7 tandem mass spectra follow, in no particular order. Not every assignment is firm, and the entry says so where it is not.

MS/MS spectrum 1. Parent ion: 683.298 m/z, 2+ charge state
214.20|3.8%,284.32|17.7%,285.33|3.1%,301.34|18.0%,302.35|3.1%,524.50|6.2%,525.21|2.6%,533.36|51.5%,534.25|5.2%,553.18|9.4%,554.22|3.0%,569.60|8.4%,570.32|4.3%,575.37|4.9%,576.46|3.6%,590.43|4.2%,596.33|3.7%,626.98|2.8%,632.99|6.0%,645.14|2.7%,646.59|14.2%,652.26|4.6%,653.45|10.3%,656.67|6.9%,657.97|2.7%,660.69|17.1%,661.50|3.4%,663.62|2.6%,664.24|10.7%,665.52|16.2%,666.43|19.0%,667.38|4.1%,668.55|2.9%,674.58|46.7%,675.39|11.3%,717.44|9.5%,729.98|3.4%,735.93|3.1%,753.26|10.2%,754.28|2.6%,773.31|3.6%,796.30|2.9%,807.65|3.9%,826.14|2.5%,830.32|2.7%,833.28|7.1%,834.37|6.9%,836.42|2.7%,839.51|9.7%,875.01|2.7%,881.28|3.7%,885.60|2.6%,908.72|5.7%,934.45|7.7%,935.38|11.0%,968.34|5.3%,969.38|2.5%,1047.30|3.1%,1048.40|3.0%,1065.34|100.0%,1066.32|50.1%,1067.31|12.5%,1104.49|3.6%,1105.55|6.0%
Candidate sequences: {"WNPSQTVEQC[Methylthio]K": "98%"}
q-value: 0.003
Assignments: [(1065.34, "y9+"), (533.36, "y9++"), (1066.32, "y9+ isotope"), (674.58, "p-H2O++"), (301.34, "b2+"), (753.26, "y6+"), (553.18, "y4+"), (968.34, "y8+"), (652.26, "y5+"), (596.33, "b5-NH3+"), (881.28, "y7+"), (554.22, "y4+ isotope"), (796.30, "b7-NH3+"), (754.28, "y6+ isotope"), (969.38, "y8+ isotope")]

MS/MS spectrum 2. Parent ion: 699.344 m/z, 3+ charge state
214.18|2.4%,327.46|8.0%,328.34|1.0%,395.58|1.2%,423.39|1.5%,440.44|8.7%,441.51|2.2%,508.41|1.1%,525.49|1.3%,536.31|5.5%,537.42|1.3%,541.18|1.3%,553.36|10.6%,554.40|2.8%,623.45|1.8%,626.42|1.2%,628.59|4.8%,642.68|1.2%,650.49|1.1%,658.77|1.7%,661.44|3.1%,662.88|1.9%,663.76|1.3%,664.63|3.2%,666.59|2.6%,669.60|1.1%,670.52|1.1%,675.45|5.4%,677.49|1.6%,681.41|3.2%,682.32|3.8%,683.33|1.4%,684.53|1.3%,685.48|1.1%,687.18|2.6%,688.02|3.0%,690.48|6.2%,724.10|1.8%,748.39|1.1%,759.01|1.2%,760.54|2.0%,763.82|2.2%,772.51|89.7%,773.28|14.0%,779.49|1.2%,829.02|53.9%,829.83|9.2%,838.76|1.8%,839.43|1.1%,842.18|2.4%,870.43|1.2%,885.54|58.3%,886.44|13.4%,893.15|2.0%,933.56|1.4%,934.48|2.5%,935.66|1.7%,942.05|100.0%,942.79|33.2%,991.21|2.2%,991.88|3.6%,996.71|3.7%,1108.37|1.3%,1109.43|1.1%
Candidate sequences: {"NVLLLPMGASDDGAHSQNEK": "95%"}
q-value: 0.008
Assignments: [(942.05, "y18++"), (772.51, "y15++"), (885.54, "y17++"), (829.02, "y16++"), (553.36, "b5+ or y16+++"), (440.44, "b4+"), (327.46, "b3+"), (628.59, "y18+++"), (996.71, "b10+"), (991.88, "y19++"), (214.18, "b2+"), (441.51, "b4+ isotope")]

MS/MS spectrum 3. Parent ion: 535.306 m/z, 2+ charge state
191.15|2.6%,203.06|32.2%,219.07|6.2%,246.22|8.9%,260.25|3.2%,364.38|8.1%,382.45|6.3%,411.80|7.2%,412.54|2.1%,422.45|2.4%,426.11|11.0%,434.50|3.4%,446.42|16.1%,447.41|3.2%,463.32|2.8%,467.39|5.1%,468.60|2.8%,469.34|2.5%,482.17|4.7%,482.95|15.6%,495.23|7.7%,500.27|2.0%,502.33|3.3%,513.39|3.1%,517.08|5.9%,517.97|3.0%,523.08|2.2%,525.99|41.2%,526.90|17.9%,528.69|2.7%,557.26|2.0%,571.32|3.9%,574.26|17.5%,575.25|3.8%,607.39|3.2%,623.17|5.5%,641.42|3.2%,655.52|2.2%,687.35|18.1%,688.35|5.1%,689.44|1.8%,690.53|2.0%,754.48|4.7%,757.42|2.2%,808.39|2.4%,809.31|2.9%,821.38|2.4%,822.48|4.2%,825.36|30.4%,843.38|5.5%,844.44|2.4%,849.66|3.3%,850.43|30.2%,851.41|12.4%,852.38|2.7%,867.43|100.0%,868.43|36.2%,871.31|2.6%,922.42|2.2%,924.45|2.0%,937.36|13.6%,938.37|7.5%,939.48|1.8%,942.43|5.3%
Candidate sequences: {"LLKDHFIPS": "35%", "anything else": "65%"}
Assignments: [(867.43, "b7+"), (525.99, "p-H2O++"), (868.43, "b7+ isotope"), (203.06, "y2+"), (850.43, "b7-NH3+"), (482.95, "b8++"), (851.41, "b7-NH3+ isotope"), (843.38, "y7+"), (754.48, "b6+"), (607.39, "b5+"), (463.32, "y4+"), (844.44, "y7+ isotope")]

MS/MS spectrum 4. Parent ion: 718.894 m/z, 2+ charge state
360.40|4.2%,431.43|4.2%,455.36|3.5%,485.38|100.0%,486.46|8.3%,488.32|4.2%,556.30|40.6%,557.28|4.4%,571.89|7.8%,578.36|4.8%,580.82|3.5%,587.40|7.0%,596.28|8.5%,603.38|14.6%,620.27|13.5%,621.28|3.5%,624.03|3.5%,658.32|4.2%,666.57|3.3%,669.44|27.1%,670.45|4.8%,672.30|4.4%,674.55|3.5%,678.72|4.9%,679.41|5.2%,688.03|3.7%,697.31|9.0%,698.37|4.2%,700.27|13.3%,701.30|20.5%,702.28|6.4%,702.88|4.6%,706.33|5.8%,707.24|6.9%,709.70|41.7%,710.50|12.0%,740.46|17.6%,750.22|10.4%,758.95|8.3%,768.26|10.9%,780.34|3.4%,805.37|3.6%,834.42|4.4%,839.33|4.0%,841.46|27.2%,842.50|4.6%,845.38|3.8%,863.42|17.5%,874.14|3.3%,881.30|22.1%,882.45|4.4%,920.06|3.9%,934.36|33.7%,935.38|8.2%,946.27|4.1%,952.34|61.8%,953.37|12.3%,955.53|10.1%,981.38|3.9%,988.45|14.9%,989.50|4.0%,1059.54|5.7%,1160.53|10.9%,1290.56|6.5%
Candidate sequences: unassigned

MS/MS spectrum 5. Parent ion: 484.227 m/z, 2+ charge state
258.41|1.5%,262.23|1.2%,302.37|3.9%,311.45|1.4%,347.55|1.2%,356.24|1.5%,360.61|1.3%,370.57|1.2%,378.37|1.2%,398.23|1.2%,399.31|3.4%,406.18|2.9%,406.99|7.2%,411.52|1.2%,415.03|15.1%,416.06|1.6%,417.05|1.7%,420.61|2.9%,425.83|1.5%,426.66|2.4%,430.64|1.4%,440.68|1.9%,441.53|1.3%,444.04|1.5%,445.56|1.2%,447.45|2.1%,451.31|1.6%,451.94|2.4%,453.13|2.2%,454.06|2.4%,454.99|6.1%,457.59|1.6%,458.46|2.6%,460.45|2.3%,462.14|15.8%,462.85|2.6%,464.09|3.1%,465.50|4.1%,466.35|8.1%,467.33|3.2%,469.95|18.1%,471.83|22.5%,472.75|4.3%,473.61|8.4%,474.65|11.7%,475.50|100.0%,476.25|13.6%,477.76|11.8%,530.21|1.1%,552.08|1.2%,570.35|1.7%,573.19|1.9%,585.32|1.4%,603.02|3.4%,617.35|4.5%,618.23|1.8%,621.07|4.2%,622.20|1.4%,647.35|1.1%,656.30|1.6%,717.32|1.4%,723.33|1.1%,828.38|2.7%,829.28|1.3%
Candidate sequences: {"QEHPEAEK": "40%", "anything else": "60%"}
Assignments: [(475.50, "p-H2O++"), (476.25, "y4+"), (621.07, "b5+"), (622.20, "b5+ isotope")]

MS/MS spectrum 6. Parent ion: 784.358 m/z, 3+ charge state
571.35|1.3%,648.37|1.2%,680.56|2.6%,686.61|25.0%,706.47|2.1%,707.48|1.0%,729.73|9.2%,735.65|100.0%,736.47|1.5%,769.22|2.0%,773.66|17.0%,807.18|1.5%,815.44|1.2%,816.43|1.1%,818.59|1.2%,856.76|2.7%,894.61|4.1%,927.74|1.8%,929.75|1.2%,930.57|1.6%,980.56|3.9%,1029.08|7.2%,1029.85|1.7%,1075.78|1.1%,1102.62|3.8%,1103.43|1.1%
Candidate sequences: no reliable match

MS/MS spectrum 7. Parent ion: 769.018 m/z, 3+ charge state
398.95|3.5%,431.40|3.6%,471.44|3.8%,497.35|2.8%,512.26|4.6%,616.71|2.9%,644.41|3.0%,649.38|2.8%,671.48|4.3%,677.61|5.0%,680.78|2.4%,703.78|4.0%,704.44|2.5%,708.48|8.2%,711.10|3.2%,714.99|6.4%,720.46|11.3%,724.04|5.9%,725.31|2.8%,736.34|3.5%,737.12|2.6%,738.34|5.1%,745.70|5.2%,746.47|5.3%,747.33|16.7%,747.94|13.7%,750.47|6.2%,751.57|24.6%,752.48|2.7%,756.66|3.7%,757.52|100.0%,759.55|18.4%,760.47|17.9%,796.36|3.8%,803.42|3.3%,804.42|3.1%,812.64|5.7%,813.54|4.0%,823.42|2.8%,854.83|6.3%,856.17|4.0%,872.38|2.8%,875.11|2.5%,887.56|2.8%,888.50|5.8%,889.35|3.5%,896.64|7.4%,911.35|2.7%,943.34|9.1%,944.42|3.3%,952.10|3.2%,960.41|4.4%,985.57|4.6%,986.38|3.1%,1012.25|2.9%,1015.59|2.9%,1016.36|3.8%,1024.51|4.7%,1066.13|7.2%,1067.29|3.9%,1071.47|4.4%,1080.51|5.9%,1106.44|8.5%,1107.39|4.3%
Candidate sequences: {"QEQQFNDKQFTDFHGHNGK": "98%"}
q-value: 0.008
Assignments: [(747.33, "a6+"), (720.46, "b18+++ or y18-H2O+++"), (708.48, "y12++"), (512.26, "y5+"), (796.36, "y7+"), (649.38, "y6+"), (911.35, "y8+")]

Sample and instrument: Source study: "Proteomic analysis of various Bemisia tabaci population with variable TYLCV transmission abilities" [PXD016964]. Origin (species): Bemisia tabaci. Adults ground in liquid nitrogen, TCA-acetone precipitation, urea solubilisation, DTT reduction, MMTS blocking, trypsin digestion, SPE desalting; nanoLC C18 on LTQ Orbitrap Velos, top-10 DDA, triplicate injections with blanks. Recorded for this sample: material: whole adult insects; medium: cotton seedlings. The proteins were cleaved with trypsin. Mass spectrometer: LTQ Orbitrap Velos. Fragments were measured at unit resolution, so match them within 0.5 m/z.